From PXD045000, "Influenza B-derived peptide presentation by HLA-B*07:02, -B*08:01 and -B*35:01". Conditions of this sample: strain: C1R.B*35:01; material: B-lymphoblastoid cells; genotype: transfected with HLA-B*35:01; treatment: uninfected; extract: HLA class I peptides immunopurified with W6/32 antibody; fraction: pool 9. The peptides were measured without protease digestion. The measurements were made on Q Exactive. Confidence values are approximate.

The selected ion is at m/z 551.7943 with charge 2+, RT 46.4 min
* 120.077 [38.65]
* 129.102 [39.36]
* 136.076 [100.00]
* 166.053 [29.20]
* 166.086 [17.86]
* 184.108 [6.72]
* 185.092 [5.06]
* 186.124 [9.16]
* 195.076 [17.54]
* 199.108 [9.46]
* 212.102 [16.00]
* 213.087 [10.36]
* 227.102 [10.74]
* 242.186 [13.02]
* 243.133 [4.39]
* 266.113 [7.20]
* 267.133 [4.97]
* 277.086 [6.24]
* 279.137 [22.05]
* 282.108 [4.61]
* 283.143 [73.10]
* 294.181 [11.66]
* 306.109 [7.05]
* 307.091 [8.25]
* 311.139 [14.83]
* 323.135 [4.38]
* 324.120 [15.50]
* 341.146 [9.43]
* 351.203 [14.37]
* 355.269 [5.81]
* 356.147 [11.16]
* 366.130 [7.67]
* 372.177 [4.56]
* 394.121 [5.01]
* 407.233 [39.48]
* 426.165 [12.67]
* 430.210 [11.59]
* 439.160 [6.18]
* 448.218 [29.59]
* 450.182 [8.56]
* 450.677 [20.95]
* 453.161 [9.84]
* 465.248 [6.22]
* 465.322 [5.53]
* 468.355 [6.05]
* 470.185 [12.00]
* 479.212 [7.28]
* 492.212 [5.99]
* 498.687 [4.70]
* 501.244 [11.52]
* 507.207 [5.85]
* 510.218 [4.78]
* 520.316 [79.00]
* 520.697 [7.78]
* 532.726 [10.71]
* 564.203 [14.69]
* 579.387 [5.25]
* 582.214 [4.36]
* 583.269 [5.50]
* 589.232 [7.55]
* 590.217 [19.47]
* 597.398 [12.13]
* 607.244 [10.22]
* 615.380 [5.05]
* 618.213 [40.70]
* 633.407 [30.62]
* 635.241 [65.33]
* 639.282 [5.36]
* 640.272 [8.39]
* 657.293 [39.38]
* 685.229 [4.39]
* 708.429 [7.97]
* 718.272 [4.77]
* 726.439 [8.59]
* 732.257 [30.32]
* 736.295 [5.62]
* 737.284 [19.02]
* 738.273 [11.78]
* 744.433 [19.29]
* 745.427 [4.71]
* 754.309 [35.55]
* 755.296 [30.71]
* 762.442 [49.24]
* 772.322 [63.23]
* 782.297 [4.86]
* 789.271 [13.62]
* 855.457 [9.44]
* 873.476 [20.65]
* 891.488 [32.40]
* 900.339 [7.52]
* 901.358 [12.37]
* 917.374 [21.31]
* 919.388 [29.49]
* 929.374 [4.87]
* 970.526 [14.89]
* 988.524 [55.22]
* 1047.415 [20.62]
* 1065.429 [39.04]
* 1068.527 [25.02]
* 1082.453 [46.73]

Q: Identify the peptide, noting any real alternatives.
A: NPEEILKIM(+15.99) (confidence 0.99)

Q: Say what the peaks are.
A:
- 166.05: y1
- 184.11: a2
- 195.08: b2-NH3
- 212.10: b2
- 279.14: y2
- 323.14: b3-H2O
- 324.12: b3-NH3
- 341.15: b3
- 355.27: int ILK
- 356.15: int PEE
- 372.18: int EEI
- 407.23: y3
- 453.16: b4-NH3
- 468.36: int ILKI
- 470.19: b4
- 520.32: y4
- 583.27: b5
- 633.41: y5
- 744.43: y6-H2O
- 762.44: y6
- 873.48: y7-H2O
- 891.49: y7
- 970.53: y8-H2O

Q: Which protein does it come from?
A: Methyltransferase HEMK2 (HEMK2, Q9Y5N5), residues 178 to 186.

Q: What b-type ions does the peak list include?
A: b2, b3, b4 and b5.

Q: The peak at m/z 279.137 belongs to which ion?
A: m/z 279.137 is due to y2, that is, the last 2 residues (IM), charge 1+.